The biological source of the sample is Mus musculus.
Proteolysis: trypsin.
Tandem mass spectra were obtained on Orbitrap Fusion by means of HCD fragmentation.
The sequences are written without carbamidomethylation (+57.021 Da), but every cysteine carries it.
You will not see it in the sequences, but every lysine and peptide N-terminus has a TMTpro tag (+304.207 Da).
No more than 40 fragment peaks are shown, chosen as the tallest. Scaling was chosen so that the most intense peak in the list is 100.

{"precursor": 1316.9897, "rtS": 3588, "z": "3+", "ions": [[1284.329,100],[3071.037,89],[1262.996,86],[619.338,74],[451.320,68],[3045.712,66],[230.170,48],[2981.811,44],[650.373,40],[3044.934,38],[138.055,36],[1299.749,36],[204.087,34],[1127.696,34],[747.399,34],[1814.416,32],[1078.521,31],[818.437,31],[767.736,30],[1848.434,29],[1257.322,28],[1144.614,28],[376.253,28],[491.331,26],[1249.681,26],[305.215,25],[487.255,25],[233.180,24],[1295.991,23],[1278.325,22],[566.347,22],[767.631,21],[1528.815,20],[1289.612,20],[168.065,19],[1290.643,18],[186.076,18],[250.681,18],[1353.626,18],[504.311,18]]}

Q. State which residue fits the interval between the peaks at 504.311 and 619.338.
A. A residue mass of 115.027, that of aspartate (D), matches the observed gap of 115.027.

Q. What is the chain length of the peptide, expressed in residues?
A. Residues: 25.

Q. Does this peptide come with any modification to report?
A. Affirmative: oxidation on M9 and phosphorylation on S14.

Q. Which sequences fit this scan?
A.
  AQDGAAMEM[Oxidation]QPLKS[Phospho]EEGGDGDEKDK	strong

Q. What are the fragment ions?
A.
* 1284.329 = parent-H3PO4^3
* 619.338 = b3
* 451.320 = y1
* 650.373 = y6^2
* 1299.749 = y6
* 1127.696 = y4
* 747.399 = b5
* 1078.521 = b8
* 818.437 = b6
* 1144.614 = y13-H3PO4^2
* 376.253 = b1
* 1249.681 = y15-H3PO4^2
* 305.215 = intact tag
* 566.347 = y2
* 1528.815 = y9
* 1289.612 = b10-CH4SO
* 1353.626 = b10
* 504.311 = b2

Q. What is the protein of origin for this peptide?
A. Plasma membrane calcium-transporting ATPase 1 (Atp2b1, G5E829), residues 325 to 349.

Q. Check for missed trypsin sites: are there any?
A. Cleavage was missed after K13 and K23, for a total of 2.

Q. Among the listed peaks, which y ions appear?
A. y1, y2, y4, y6 and y9.